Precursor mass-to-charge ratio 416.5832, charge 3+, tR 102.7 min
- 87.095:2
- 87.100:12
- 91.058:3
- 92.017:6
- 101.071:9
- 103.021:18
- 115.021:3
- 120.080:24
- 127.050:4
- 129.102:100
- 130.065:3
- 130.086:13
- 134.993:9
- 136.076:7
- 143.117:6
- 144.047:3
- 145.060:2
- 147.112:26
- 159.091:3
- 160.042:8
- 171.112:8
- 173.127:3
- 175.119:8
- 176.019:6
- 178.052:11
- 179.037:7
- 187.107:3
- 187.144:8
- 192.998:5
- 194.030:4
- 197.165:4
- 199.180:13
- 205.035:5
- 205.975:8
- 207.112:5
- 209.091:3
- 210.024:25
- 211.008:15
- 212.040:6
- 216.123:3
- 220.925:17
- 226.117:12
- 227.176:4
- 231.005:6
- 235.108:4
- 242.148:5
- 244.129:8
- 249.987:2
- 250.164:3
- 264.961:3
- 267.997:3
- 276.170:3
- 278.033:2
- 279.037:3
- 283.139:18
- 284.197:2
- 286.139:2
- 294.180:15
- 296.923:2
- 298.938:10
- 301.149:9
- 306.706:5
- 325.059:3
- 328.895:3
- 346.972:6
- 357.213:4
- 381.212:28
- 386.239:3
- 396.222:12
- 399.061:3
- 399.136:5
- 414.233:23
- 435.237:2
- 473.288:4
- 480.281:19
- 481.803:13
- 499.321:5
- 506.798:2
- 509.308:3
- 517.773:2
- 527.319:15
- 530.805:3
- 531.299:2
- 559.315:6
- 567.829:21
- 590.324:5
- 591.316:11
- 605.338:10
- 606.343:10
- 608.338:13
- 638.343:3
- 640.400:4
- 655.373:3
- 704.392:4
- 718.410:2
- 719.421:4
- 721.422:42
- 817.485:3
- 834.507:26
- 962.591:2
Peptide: LGDKILQVSFK 99%
Modifications: none | Chemical formula: C58H98N14O16 | Calculated monoisotopic mass: 1246.7285 Da | Mass error: -0.6 ppm | Share of listed intensity explained: 55% | Cleavages seen: 10 of 10 | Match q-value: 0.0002 | Measured neutral mass: 1246.728 Da
Annotated peaks:
m/z 129.102: y1-H2O+
m/z 721.422: y6+
m/z 381.212: y3+
m/z 834.507: y7+
m/z 147.112: y1+
m/z 120.080: imm F
m/z 414.233: b4+
m/z 567.829: y10++
m/z 480.281: y4+
m/z 294.180: y2+
m/z 527.319: b5+
m/z 481.803: y8++
m/z 608.338: y5+
m/z 130.086: y1-NH3+
m/z 396.222: b4-H2O+
m/z 591.316: y5-NH3+
m/z 101.071: imm Q
m/z 301.149: GDK internal
m/z 171.112: b2+
m/z 143.117: a2+
m/z 559.315: y10-NH3++
m/z 590.324: y5-H2O+
m/z 499.321: a5+
m/z 704.392: y6-NH3+
m/z 357.213: DKI internal
m/z 640.400: b6+
m/z 473.288: y8-NH3++
m/z 509.308: b5-H2O+
m/z 386.239: a4+
m/z 817.485: y7-NH3+
m/z 276.170: y2-H2O+
m/z 530.805: y9-NH3++
m/z 962.591: y8+
m/z 286.139: b3+

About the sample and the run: Species listed for the study: Homo sapiens and Mus musculus. The digest was prepared with trypsin. The instrument used was Q Exactive.